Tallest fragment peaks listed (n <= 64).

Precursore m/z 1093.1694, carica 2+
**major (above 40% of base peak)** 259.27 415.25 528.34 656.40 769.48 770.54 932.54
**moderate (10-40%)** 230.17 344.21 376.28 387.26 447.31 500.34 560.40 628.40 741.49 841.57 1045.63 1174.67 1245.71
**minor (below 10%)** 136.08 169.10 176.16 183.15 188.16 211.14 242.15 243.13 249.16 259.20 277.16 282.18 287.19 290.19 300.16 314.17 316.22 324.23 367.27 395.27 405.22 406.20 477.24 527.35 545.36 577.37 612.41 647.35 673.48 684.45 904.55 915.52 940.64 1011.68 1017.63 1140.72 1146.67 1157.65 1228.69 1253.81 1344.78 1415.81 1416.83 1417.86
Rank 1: (tmt)-GGAIQIYLEAVAPLIAK(tmt) - high, 99%
Mods: a TMT 6/10/11-plex tag on the N-terminus and a TMT 6/10/11-plex tag on K17 | Bond coverage: 16 of 16 | Stretches of unproven order: none
Peak identities: y1 376.28, y2 447.31, y3 560.40, y4 673.48, y5 770.54, y6 841.57, y7 940.64, y8 1011.68, y9 1140.72, y10 1253.81, b1 287.19, b2 344.21, b3 415.25, b4 528.34, b5 656.40, b6 769.48, b7 932.54, b8 1045.63, b9 1174.67, b10 1245.71, b11 1344.78, b12 1415.81, b7-NH3 915.52, b9-NH3 1157.65, b10-NH3 1228.69, a1 259.20, a2 316.22, a3 387.26, a4 500.34, a5 628.40, a6 741.49, a7 904.55, a8 1017.63, a9 1146.67, internal-AP 169.10, internal-PL-CO 183.15, internal-PL 211.14, internal-IQ 242.15, internal-LE 243.13, internal-IY-CO 249.16, internal-IY 277.16, internal-APL 282.18, internal-EAV 300.16, internal-LEA 314.17, internal-PLI 324.23, internal-APLI 395.27, internal-QIY 405.22, internal-YLE 406.20, internal-YLEA 477.24, imm(Y) 136.08, whole tag 230.17

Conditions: Organism(s): Bacillus subtilis PY79. Protein digestion was performed with trypsin. The instrument used was Orbitrap Fusion.